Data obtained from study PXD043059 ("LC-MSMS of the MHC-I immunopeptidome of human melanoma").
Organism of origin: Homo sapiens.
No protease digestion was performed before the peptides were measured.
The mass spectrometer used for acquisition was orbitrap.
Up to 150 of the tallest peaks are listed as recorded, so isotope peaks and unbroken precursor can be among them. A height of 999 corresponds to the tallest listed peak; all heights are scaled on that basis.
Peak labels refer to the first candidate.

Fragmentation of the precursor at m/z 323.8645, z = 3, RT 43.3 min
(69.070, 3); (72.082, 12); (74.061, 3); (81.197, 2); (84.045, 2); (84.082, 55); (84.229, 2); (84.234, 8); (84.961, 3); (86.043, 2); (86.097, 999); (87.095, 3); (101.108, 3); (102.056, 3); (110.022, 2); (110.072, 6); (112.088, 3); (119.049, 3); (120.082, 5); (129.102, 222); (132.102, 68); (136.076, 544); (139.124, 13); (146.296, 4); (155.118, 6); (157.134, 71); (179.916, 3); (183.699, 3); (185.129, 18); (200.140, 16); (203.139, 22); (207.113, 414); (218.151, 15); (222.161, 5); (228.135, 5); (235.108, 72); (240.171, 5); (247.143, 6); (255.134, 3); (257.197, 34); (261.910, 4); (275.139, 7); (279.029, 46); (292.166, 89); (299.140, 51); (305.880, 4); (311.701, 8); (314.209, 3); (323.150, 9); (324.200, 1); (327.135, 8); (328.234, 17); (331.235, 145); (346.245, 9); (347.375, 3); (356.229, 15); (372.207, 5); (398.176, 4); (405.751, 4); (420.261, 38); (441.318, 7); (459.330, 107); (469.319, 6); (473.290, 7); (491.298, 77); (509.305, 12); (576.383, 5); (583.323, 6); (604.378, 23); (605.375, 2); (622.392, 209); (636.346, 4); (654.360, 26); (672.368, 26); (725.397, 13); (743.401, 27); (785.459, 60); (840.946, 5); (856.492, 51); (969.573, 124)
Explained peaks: 132.102 y1, 203.139 y2, 331.235 y3, 459.330 y4, 622.392 y5, 311.701 y5^2, 785.459 y6, 856.492 y7, 185.129 b2, 314.209 y3-NH3, 441.318 y4-H2O, 157.134 a2, 969.573 p, 200.140 KA internal, 207.113 AY-CO internal, 235.108 AY internal, 257.197 KK internal, 292.166 YK internal, 299.140 YY-CO internal, 327.135 YY internal, 328.234 KKA internal, 420.261 YKK internal, 491.298 YKKA internal, 583.323 YYKK internal, 84.082 imm. K-NH3, 86.097 imm. L/I, 101.108 imm. K, 136.076 imm. Y
Potential peptides:
- LAYYKKAL	99%
Chemical formula: C48H76N10O11
Theoretical neutral mass: 968.5695 Da
Error: +2.2 ppm
Protein match: RNA polymerase-associated protein CTR9 homolog (CTR9, Q6PD62)
Protein positions: 183-190
Organism: Homo sapiens
Neutral mass: 968.572 Da